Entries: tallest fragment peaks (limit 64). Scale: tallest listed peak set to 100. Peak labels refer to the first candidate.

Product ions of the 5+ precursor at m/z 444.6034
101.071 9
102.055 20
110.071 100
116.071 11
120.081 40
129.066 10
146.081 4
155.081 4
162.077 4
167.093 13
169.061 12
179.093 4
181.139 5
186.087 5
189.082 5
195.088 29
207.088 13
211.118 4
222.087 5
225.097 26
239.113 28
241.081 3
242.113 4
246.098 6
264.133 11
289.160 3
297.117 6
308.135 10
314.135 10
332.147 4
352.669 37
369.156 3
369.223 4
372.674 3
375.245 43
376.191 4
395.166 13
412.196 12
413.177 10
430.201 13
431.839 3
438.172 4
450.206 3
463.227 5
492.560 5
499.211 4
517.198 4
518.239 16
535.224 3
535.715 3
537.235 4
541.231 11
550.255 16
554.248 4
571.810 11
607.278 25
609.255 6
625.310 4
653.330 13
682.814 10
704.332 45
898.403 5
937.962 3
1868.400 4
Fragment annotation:
289.160 y3
376.191 y4
463.227 y5
550.255 y6
607.278 y7
704.332 y8
352.669 y8++
898.403 y10
518.239 y11++
625.310 y13++
682.814 y14++
225.097 b2
413.177 b4
541.231 b5
412.196 y9-H2O++
207.088 b2-H2O
308.135 b3-H2O
395.166 b4-H2O
155.081 internal PG
167.093 internal HG-CO
186.087 internal GQ
195.088 internal HG
242.113 internal PGS
332.147 internal HGH
101.071 imm. Q
102.055 imm. E
110.071 imm. H
Candidate peptides: {"HSTSQEGQDTIHGHPGSSSGGR": "confident, 99%"}
Modifications: none | Formula: C87H135N33O36 | Matched intensity: 60% | Protein match: Filaggrin (FLG, P20930) | Protein's organism: Homo sapiens | Neutral mass: 2217.981 Da

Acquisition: Material from Homo sapiens was analysed. Sample details: material: cultured cells; method: SILAC triplex (light, medium, heavy), Q Exactive HCD DDA; mixed cell types: embryonic stem cells, embryonic stem cell-derived MSC, bone marrow-derived MSC; extract: nuclear protein fraction; fraction: 7. Enzymatic digestion was performed using trypsin. Dissociation method: HCD.